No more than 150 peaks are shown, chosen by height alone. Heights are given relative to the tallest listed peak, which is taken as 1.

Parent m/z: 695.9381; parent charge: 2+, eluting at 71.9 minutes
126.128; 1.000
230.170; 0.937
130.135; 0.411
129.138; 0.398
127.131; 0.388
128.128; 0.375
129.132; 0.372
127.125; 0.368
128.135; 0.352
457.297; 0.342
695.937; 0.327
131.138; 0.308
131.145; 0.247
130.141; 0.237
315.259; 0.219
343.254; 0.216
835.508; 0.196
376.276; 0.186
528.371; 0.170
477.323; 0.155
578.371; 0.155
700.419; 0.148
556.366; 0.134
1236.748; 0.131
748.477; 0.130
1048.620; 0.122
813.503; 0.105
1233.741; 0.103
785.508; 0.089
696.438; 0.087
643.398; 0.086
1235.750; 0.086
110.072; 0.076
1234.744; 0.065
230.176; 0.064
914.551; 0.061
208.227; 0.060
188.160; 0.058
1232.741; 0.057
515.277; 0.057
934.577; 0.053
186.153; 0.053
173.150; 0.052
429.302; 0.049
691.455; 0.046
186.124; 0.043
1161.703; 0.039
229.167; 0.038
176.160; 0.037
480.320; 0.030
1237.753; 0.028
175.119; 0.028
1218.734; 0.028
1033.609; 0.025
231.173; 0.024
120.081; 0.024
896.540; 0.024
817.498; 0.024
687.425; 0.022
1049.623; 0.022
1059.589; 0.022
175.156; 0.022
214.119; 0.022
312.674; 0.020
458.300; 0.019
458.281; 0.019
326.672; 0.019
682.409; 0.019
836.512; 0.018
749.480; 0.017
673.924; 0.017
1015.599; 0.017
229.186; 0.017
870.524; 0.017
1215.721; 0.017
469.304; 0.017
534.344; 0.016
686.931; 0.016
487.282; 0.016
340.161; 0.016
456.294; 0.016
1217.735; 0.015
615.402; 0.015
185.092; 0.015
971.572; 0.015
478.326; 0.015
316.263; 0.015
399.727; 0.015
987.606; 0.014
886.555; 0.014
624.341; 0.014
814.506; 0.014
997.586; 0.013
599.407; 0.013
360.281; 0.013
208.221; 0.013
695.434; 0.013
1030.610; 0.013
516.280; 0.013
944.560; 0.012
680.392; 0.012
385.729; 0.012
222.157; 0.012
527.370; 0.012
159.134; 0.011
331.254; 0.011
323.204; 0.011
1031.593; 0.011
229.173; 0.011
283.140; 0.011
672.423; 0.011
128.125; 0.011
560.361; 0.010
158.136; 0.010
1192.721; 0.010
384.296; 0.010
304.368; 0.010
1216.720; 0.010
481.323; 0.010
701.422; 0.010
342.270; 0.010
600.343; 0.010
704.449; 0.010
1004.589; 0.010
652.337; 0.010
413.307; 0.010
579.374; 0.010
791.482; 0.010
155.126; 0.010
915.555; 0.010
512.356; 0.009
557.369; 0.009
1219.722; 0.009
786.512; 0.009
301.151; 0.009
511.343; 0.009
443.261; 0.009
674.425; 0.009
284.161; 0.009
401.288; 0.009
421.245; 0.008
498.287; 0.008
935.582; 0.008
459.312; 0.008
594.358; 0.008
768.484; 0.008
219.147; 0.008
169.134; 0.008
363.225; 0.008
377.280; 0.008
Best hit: [TMT6plex]-INVSGLTTK[TMT6plex]
Certainty: confident
Modified residues: a TMT 6/10/11-plex tag on the N-terminus and a TMT 6/10/11-plex tag on K9
Calculated monoisotopic mass: 1389.8597 Da
Precursor mass error: +1.4 ppm
Matched intensity: 83%
Bonds covered: 8 of 8
Species: Homo sapiens
Fragment assignments:
- reporter, 126.128
- reporter, 127.125
- reporter, 127.131
- reporter, 128.125
- reporter, 128.128
- reporter, 128.135
- reporter, 129.132
- reporter, 129.138
- reporter, 130.135
- reporter, 130.141
- reporter, 131.138
- reporter, 131.145
- NV-CO internal, 186.124
- NV internal, 214.119
- tag ion, 230.170
- tag ion iso1, 231.173
- NVS-H2O internal, 283.140
- NVS internal, 301.151
- a1, 315.259
- a1 iso1, 316.263
- b1, 343.254
- y1, 376.276
- y1 iso1, 377.280
- a2, 429.302
- b2, 457.297
- b2 iso1, 458.300
- y2-H2O, 459.312
- y2, 477.323
- y2 iso1, 478.326
- a3, 528.371
- b3, 556.366
- b3 iso1, 557.369
- y3-H2O, 560.361
- y3, 578.371
- y3 iso1, 579.374
- a4, 615.402
- b4, 643.398
- a5, 672.423
- b5-H2O, 682.409
- precursor-H2O(2+), 686.931
- precursor-NH3(2+), 687.425
- y4, 691.455
- precursor(2+), 695.937
- precursor(2+) iso1, 696.438
- b5, 700.419
- b5 iso1, 701.422
- y5, 748.477
- y5 iso1, 749.480
- a6, 785.508
- a6 iso1, 786.512
- b6, 813.503
- b6 iso1, 814.506
- y6-H2O, 817.498
- y6, 835.508
- y6 iso1, 836.512
- a7, 886.555
- b7-H2O, 896.540
- b7, 914.551
- b7 iso1, 915.555
- y7, 934.577
- y7 iso1, 935.582
- a8, 987.606
- b8-H2O, 997.586
- b8, 1015.599
- y8-H2O, 1030.610
- y8-NH3, 1031.593
- y8, 1048.620
- y8 iso1, 1049.623

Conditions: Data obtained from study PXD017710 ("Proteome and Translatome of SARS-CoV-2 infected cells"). Species: Homo sapiens. Digest: trypsin. Instrument: Q Exactive HF, HCD.